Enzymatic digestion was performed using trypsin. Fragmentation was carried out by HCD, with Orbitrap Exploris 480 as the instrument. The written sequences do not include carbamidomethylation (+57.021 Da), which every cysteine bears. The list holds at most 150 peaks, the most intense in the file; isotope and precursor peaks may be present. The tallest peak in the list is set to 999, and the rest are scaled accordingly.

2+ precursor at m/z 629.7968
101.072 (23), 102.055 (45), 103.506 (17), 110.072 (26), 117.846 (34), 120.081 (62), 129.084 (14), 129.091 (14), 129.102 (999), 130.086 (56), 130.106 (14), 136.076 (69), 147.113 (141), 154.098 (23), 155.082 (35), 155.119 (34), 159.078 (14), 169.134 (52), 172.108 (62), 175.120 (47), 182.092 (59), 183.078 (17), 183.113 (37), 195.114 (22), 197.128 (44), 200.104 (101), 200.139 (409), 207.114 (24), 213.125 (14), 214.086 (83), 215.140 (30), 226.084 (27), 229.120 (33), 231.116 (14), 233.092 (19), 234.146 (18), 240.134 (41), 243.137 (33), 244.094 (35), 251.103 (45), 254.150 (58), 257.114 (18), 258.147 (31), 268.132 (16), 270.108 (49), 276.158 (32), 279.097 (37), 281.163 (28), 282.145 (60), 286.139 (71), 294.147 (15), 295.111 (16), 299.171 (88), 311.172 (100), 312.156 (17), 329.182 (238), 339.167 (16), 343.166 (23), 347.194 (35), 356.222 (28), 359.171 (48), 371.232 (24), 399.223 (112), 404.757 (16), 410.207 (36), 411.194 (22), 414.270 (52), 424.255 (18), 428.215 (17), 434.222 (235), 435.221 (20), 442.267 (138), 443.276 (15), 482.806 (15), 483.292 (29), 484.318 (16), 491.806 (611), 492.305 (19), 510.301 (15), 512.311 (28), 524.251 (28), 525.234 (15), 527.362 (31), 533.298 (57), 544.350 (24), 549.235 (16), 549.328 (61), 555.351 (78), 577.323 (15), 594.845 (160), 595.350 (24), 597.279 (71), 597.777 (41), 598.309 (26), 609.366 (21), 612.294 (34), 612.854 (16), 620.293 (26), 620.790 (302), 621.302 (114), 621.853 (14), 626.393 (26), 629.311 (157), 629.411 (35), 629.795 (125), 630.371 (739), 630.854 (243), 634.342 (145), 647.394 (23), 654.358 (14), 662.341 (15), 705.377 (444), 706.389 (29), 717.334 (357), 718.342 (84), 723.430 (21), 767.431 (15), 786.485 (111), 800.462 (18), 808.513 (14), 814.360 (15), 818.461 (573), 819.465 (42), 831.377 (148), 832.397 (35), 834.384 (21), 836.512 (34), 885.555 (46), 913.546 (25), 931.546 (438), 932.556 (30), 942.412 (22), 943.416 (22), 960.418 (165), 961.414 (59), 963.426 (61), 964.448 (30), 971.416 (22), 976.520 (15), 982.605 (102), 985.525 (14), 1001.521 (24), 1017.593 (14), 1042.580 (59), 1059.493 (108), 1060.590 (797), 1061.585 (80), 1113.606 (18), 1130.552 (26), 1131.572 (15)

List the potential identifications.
{"QAVENPADGAMR": "99%"}

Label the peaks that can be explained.
a1 at 101.072; Imm-E at 102.055; a2 at 172.108; y1 at 175.120; b2-H2O at 182.092; b2-NH3 at 183.078; b2 at 200.104; int. ADG at 244.094; b3-H2O at 281.163; b3-NH3 at 282.145; b3 at 299.171; y7++ at 359.171; b4-H2O at 410.207; b4-NH3 at 411.194; b4 at 428.215; y4 at 434.222; y4 iso1 at 435.221; b5-H2O at 524.251; b5-NH3 at 525.234; y6 at 620.293; p-H2O++ at 620.790; b6-H2O at 621.302; p++ at 629.795; y7 at 717.334; y7 iso1 at 718.342; y8-NH3 at 814.360; y8 at 831.377; y9-H2O at 942.412; y9-H2O iso1 at 943.416; y9 at 960.418; y9 iso1 at 961.414; y10 at 1059.493
Further peaks fit a co-eluting peptide: AKEIIATVSAEK [z=2] - y1 at 147.113; b2 at 200.139; b3 at 329.182; y3 at 347.194; b4 at 442.267; b5 at 555.351; y6 at 634.342; y7 at 705.377; y8 at 818.461; y9 at 931.546; y10 at 1060.590